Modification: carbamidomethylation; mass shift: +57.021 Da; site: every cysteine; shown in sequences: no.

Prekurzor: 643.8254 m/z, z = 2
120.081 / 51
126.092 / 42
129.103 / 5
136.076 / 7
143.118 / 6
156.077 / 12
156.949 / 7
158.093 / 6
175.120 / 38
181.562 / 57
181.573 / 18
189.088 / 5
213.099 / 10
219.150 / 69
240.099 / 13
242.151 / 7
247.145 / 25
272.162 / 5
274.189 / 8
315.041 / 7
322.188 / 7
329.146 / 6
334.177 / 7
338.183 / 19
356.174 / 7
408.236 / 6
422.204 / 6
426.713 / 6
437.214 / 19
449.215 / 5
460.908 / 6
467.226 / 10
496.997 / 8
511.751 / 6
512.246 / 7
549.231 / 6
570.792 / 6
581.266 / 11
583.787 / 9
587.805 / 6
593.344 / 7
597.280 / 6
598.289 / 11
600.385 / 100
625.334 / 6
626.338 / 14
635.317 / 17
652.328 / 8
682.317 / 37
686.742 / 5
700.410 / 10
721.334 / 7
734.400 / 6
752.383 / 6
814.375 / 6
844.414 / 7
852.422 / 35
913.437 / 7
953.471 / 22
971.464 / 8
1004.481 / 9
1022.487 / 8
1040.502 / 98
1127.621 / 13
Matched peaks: 175.120 y1; 338.183 y2; 467.226 y3; 581.266 y4; 682.317 y5; 852.422 y6; 426.713 y6(2+); 953.471 y7; 1040.502 y8; 247.145 b2; 334.177 b3; 158.093 y1-NH3; 449.215 y3-H2O; 1022.487 y8-H2O; 511.751 y8-H2O(2+); 512.246 y8-NH3(2+); 219.150 a2; 189.088 int(ST); 272.162 int(TK[Acetyl]); 120.081 immonium F; 126.092 immonium K(ac)-NH3; 136.076 immonium Y; 143.118 immonium K(ac)
Suggested sequence: FVSTK[Acetyl]TNEYR
Reliability: very strong, 99%
Monoisotopic mass: 1285.6303 Da
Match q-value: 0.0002
Protein's organism: Saccharomyces cerevisiae
Precursor neutral mass: 1285.636 Da
Order not fixed by the main ion series: F1-V2

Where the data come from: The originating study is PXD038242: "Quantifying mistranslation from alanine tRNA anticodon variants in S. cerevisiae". Material from Saccharomyces cerevisiae was analysed. Experimental condition: material: cells; medium: medium lacking leucine and uracil. enzyme=trypsin. The instrument was Orbitrap Eclipse, and the fragmentation method was HCD.